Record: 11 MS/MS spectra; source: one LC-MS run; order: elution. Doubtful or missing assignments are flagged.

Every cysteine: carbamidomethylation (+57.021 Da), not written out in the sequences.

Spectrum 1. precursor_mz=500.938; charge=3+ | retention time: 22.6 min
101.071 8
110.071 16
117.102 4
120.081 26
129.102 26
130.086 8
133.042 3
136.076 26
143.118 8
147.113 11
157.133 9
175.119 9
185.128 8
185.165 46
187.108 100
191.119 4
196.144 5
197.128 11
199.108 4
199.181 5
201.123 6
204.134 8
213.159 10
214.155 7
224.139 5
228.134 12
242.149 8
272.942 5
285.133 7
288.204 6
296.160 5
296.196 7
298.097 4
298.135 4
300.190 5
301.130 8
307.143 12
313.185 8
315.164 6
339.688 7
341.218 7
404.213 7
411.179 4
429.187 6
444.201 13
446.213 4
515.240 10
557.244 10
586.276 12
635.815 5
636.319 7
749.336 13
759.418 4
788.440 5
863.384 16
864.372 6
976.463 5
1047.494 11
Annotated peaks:
imm Q 101.071
imm H 110.071
y(1)-H2O 129.102
y(1)-NH3 130.086
imm C(cam) 133.042
imm Y 136.076
y(1) 147.113
a(2) 185.165
b(2) 213.159
y(5)-NH3++ 285.133
y(2) 307.143
internal QLA 313.185
b(3) 341.218
y(3) 444.201
y(4) 515.240
y(5) 586.276
y(11)-NH3++ 636.319
y(6) 749.336
y(7) 863.384
y(8) 976.463
y(9) 1047.494
Rank 1: IVQLAINYAAHCK
How sure: 0.99
Other candidates: none

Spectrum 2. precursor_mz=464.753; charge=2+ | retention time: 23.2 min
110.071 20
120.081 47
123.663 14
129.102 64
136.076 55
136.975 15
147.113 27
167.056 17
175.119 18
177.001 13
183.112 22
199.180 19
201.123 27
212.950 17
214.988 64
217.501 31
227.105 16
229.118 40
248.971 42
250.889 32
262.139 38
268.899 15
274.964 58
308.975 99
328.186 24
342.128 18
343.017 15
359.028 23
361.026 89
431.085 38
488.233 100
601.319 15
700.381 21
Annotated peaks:
y(1)-H2O 129.102
y(1) 147.113
a(2) 201.123
b(2) 229.118
y(2) 262.139
b(3) 328.186
internal PED 342.128
y(4) 488.233
y(5) 601.319
y(6) 700.381
Rank 1: LDVLPEDK
How sure: 0.99
Other candidates: none

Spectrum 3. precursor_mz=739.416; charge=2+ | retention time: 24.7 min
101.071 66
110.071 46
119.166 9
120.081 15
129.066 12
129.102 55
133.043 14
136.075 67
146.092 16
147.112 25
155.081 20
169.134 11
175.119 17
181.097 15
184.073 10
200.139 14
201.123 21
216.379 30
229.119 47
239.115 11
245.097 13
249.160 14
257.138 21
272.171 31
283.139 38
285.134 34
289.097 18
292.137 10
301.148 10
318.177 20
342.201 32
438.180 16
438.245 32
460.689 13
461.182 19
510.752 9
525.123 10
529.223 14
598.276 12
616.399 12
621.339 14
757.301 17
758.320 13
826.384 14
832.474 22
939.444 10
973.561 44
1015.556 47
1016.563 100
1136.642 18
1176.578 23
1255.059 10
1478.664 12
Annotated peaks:
y(1)-H2O 129.102
imm Y 136.075
y(1) 147.112
a(2) 201.123
b(2) 229.119
internal SNV-H2O 283.139
internal SNV 301.148
b(3) 342.201
y(5) 616.399
y(9) 973.561
y(10) 1136.642
Rank 1: IDLYGSNVVEIKK
How sure: 0.90
Other candidates: none

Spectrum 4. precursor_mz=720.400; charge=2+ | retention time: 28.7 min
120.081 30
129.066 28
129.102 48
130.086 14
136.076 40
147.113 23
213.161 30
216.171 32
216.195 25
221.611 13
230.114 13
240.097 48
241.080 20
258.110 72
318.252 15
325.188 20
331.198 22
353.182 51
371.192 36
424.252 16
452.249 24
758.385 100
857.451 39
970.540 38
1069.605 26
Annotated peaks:
y(1)-H2O 129.102
y(1)-NH3 130.086
y(1) 147.113
internal IV 213.161
a(2) 230.114
b(2)-H2O 240.097
b(2)-NH3 241.080
b(2) 258.110
y(3) 331.198
b(3)-H2O 353.182
b(3) 371.192
b(4)-H2O 452.249
y(7) 758.385
y(8) 857.451
y(9) 970.540
y(10) 1069.605
Rank 1: EQIVIVPCGISPK
How sure: 0.99
Other candidates: none

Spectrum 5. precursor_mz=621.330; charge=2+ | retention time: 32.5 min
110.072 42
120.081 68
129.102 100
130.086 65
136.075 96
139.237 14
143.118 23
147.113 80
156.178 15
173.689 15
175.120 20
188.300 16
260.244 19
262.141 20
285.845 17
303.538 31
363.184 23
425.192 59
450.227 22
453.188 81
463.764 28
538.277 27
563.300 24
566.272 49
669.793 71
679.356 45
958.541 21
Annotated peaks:
imm H 110.072
imm F 120.081
y(1)-H2O 129.102
y(1)-NH3 130.086
y(1) 147.113
y(2) 262.141
y(3) 363.184
a(4) 425.192
y(4) 450.227
b(4) 453.188
y(8)++ 463.764
a(5) 538.277
y(5) 563.300
b(5) 566.272
b(6) 679.356
Rank 1: (-17.03)-QFGHLILSTDK
How sure: 0.99
Other candidates: none

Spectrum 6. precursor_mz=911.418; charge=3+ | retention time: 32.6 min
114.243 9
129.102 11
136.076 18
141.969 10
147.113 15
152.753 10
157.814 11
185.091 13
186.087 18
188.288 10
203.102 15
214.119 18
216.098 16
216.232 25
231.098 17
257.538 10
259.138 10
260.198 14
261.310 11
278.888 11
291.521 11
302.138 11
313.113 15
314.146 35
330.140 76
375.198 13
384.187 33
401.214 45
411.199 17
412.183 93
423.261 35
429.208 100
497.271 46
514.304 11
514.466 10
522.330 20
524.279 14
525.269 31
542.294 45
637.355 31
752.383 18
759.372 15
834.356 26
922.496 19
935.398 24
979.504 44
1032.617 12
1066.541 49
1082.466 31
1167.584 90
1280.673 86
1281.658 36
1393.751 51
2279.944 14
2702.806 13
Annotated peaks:
imm Y 136.076
a(2) 203.102
b(2) 231.098
b(3) 302.138
y(3) 375.198
y(7) 834.356
y(8) 935.398
y(9) 1082.466
Rank 1: TEAENNNKPSFALAYFTDNTEAER
How sure: 0.90
Other candidates: none
Probably co-isolated: SGANVILTSGGIDDVYIK/2 at m/z 911.48, with y(1) 147.113, b(3) 216.098, y(2) 260.198, b(4) 330.140, y(3) 423.261, b(5) 429.208, y(4) 522.330, b(6) 542.294, y(5) 637.355, y(6) 752.383, y(9) 979.504, y(10) 1066.541, y(11) 1167.584, y(12) 1280.673, y(13) 1393.751

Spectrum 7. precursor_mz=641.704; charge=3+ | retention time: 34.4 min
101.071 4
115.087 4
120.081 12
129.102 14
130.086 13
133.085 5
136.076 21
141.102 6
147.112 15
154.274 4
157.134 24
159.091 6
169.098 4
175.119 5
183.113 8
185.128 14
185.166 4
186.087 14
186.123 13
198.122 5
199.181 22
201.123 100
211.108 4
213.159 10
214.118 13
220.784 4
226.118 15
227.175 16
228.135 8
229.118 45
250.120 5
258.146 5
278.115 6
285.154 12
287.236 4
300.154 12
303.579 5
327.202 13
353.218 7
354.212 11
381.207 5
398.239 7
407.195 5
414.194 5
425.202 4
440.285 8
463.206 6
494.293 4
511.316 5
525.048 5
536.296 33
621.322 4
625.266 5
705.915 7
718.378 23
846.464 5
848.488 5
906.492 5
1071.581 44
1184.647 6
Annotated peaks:
imm Q 101.071
y(1)-H2O 129.102
y(1)-NH3 130.086
y(1) 147.112
internal LA-CO 157.134
internal LA 185.128
internal AN 186.087
internal NV-CO 186.123
internal PQ-CO 198.122
internal IL-CO 199.181
a(2) 201.123
b(2)-H2O 211.108
internal VI 213.159
internal NV 214.118
internal PQ 226.118
internal IL 227.175
b(2) 229.118
y(2)-H2O 258.146
internal ANV 285.154
b(3) 300.154
internal NVI 327.202
internal PQK 354.212
internal LANV 398.239
y(3) 407.195
b(4) 414.194
internal NVIL 440.285
y(9)++ 536.296
y(5) 621.322
y(12)++ 705.915
y(6) 718.378
y(7) 846.464
y(9) 1071.581
y(10) 1184.647
Rank 1: DLANVILIPQKPTIMEK
How sure: 0.99
Other candidates: none

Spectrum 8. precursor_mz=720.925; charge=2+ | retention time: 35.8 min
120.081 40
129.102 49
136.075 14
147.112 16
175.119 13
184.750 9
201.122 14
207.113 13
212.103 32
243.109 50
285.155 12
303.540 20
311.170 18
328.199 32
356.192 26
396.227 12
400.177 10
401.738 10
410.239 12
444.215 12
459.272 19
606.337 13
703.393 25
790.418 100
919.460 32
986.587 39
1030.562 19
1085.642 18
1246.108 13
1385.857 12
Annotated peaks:
y(1)-H2O 129.102
y(1) 147.112
b(3) 243.109
internal GNI 285.155
a(4) 328.199
b(4) 356.192
y(7) 703.393
y(10) 986.587
y(11) 1085.642
Rank 1: AGNIVGIIGIDSALK
How sure: 0.90
Other candidates: none

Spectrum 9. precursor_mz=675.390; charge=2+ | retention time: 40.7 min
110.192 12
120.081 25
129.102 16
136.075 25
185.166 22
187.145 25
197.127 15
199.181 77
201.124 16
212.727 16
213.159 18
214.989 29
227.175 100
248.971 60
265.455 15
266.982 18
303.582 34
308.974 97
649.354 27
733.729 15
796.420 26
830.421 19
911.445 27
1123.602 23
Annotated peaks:
imm F 120.081
y(1)-H2O 129.102
imm Y 136.075
internal LV-CO 185.166
a(2) 199.181
internal LV 213.159
b(2) 227.175
y(5) 649.354
y(6) 796.420
y(7) 911.445
y(9) 1123.602
Rank 1: ILVLDFPLEYK
How sure: 0.90
Other candidates: none

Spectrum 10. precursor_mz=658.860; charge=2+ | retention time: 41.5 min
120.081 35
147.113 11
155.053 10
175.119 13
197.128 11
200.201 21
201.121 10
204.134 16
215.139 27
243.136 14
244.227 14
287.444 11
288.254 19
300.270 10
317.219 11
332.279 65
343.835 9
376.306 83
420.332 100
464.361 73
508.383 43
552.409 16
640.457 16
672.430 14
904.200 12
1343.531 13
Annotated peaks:
y(1) 147.113
y(2) 204.134
a(2) 215.139
b(2) 243.136
y(3) 317.219
y(6) 672.430
Rank 1: ELECILEIIGK
How sure: 0.90
Other candidates: none

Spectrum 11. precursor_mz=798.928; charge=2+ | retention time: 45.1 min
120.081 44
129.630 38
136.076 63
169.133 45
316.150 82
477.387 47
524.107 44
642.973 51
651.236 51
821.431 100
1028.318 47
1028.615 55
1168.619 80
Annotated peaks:
imm F 120.081
b(3) 316.150
y(9) 821.431
y(12) 1168.619
Rank 1: SDLISFLGSIATSGTK
How sure: 0.60
Other candidates: none

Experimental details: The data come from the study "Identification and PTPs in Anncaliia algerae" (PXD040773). This sample is of Anncaliia algerae origin. The study sought new polar tube proteins of the microsporidian Anncaliia algerae. Polar tubes were purified from germinated spores, and their proteins were extracted in three ways (total extract, SDS extract, and sequential SDS then DTT extract) and identified by LC-MS/MS. Spores germinated 2 h at 20 °C; polar tubes sonicated and purified by centrifugation; proteins extracted (total SDS/DTT, SDS, or sequential SDS then DTT), trypsin digested; nano-LC C18, Q Exactive HF-X, data-dependent acquisition, Mascot search. Experimental condition: material: purified polar tubes from germinated spores; extract: total extract: 2.5% SDS with 100 mM DTT. Digestion of the proteins employed trypsin. Dissociation method: HCD.